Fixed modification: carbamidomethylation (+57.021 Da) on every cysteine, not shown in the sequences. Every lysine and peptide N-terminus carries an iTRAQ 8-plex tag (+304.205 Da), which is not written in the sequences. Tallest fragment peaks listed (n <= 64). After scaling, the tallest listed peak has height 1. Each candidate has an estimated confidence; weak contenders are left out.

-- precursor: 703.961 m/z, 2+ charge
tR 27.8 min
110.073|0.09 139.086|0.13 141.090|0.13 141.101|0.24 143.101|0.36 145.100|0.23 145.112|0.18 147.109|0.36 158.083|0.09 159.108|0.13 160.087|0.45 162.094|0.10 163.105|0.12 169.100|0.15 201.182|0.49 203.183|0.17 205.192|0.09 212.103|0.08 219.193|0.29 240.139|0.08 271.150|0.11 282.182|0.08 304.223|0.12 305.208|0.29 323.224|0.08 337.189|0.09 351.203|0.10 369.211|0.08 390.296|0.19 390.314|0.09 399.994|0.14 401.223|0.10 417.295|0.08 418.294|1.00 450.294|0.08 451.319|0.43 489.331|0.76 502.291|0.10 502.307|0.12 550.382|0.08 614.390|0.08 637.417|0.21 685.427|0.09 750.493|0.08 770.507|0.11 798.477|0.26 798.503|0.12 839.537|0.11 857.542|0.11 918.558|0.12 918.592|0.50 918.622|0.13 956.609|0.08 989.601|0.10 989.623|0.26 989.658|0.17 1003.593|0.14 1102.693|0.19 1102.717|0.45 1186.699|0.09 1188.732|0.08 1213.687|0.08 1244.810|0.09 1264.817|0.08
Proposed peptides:
1. LAPALSVK, 99%
Mods: only the fixed ones
Theoretical neutral mass: 1405.9118 Da
Matched intensity: 35%
Cleavages seen: 6 of 7
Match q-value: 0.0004
Species: Mus musculus
Neutral mass: 1405.907 Da
Order taken from the database: P3-A4
Peaks accounted for: int. PAL (282.182); int. PALS (369.211); a1 (390.296); b1 (418.294); y1 (451.319); b2 (489.331); y2 (550.382); y3 (637.417); y4 (750.493); b5 (770.507); b6-H2O (839.537); b6 (857.542); y6 (918.592); b7 (956.609); y7 (989.623)

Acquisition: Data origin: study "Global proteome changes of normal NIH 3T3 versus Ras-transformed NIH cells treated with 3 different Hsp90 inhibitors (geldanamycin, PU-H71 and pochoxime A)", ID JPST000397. Material from Mus musculus was analysed. Experimental condition: material: cultured fibroblast cells; time: 24 h treatment; medium: DMEM with 10% fetal bovine serum; mixed in run: normal NIH-3T3 and Ras-transformed NIH-3T3 cells treated with vehicle (DMSO), geldanamycin, PU-H71 or pochoxime A. The peptides result from digestion with trypsin. Tandem mass spectra were obtained on TripleTOF 5600.